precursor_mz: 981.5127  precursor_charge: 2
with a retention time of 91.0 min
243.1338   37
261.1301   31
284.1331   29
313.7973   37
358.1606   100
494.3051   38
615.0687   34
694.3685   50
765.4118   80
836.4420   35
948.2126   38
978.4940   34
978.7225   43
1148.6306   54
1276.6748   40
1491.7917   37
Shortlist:
#1 IEDLSQQAQLAAAEK[Lactyl]FK [likely, 70%]
#2 IEDLSQQAQLAAAEKFK[Lactyl] [unlikely, 5%]
Same sequence; the site is what is uncertain.
Peak assignments for the first candidate:
* 243.13 = b2
* 358.16 = b3
* 494.31 = y3
* 694.37 = y5
* 765.41 = y6
* 836.44 = y7
* 1148.63 = y10
* 1276.67 = y11
* 1491.79 = y13

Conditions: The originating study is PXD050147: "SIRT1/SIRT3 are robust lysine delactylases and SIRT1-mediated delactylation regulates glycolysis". This sample is of Homo sapiens origin. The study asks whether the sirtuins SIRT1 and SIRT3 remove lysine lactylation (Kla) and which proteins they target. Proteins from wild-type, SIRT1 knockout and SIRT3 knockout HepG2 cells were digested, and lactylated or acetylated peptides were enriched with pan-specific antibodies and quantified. Conditions of this sample: strain: HepG2; material: cells; health: hepatoblastoma; genotype: SIRT1 knockout; extract: lysine lactylation peptide enrichment (pan anti-Kla). The enzyme used for digestion was trypsin. Fragment spectra were generated by HCD and measured on Q Exactive HF.